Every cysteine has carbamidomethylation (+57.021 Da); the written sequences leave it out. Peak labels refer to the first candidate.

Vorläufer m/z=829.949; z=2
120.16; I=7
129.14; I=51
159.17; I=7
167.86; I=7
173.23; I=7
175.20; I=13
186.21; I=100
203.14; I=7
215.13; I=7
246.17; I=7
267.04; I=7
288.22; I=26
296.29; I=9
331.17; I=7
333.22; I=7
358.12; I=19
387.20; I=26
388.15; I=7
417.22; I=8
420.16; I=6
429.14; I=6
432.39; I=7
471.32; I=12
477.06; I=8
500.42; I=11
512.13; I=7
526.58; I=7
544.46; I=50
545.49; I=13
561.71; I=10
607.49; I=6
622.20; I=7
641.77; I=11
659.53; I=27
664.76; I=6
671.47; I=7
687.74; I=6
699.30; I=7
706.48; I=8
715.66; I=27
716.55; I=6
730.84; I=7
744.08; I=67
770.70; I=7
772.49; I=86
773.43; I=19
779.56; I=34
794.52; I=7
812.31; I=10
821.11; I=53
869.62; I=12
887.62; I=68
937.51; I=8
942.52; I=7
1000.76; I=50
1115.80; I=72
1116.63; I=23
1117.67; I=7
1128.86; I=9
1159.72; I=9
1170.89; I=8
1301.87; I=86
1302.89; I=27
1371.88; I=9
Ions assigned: 175.20 is y1 +R, 288.22 is y2 +I, 500.42 is y4 +LV, 715.66 is y6 +SQ, 887.62 is y8 +DG, 1000.76 is y9 +L, 1115.80 is y10 +D, 1301.87 is y11 +W, 744.08 is y13++ +GK, 779.56 is y14++ +A, 173.23 is b2 +TA, 358.12 is b4 +GK, 544.46 is b5 +W, 659.53 is b6 +D, 1159.72 is b11, 1371.88 is b13 +LV, 706.48 is y12-H2O++, 770.70 is y14-H2O++, 526.58 is b5-H2O, 387.20 is y3 or y7++, 772.49 is y7 or b7, 869.62 is b8-H2O or y8-H2O, 821.11 is p-H2O++, 159.17 is W immonium, 545.49 is b5 iso1, 716.55 is y6 iso1, 1116.63 is y10 iso1, 1302.89 is y11 iso1
Candidate: TAGKWDLDGSQLVIR [99%]
Calculated monoisotopic mass: 1657.8788 Da; Matched intensity: 67%; Bond coverage: 10 of 14; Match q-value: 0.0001

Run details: In terms of species, the sample is from Methylorubrum extorquens PA1. The study examines how rare-earth elements such as La3+ regulate methanol dehydrogenases and other proteins in the phyllosphere bacterium Methylobacterium extorquens PA1. Proteomes of bacteria recovered from Arabidopsis thaliana leaves (in planta) were compared with those of bacteria grown on plates, and La3+-regulated proteins were identified in defined media. The sample: strain: PA1; material: bacterial cells. Cleavage enzyme: trypsin. The mass spectrometer used was Orbitrap Fusion, with HCD as the fragmentation method. MS2 resolution: low (0.5 m/z tolerance).